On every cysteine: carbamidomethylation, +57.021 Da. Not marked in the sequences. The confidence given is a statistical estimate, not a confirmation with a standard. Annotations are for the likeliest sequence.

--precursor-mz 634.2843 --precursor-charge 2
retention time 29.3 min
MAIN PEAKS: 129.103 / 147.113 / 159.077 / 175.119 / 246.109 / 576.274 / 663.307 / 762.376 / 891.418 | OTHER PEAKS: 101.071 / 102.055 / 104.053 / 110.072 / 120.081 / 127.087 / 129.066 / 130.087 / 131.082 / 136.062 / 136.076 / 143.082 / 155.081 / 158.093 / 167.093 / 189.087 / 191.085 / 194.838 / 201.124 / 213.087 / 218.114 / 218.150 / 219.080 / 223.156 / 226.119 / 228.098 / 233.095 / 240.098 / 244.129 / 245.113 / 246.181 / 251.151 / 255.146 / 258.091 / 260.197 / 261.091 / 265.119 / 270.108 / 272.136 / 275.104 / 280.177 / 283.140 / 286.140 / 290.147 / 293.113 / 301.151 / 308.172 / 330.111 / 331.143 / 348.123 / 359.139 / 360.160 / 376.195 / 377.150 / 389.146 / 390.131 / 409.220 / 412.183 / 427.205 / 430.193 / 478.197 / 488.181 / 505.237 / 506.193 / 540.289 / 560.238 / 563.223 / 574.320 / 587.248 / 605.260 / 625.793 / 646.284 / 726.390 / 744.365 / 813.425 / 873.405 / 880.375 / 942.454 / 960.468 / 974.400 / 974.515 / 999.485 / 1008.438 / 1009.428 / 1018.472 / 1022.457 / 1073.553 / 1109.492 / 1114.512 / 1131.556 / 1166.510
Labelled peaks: 175.119 (y(1)), 376.195 (y(3)), 505.237 (y(4)), 576.274 (y(5)), 663.307 (y(6)), 762.376 (y(7)), 891.418 (y(8)), 1022.457 (y(9)), 1109.492 (y(10)), 1166.510 (y(11)), 159.077 (b(2)), 246.109 (b(3)), 377.150 (b(4)), 506.193 (b(5)), 605.260 (b(6)), 158.093 (y(1)-NH3), 272.136 (y(2)-NH3), 646.284 (y(6)-NH3), 744.365 (y(7)-H2O), 873.405 (y(8)-H2O), 228.098 (b(3)-H2O), 359.139 (b(4)-H2O), 488.181 (b(5)-H2O), 587.248 (b(6)-H2O), 131.082 (a(2)), 218.114 (a(3)), 478.197 (a(5)), 191.085 (internal SM-CO), 219.080 (internal SM), 233.095 (internal ME-CO), 261.091 (internal ME), 330.111 (internal SME-H2O), 348.123 (internal SME), 360.160 (internal MEV), 102.055 (imm E), 104.053 (imm M)
Possible sequences:
* TGSMEVSAESNR | secure, 99%
Modified residues: none; Monoisotopic mass: 1266.5510 Da; Matched intensity: 61%; From protein: Bactericidal permeability-increasing protein (BPI, P17213); Order taken from the database: S10-N11

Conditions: In terms of species, the sample is from Homo sapiens. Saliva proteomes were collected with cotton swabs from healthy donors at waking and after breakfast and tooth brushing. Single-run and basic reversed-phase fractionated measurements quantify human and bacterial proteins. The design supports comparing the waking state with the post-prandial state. The sample: material: saliva; clinical group: healthy; fraction: 3. Fragmentation method: HCD.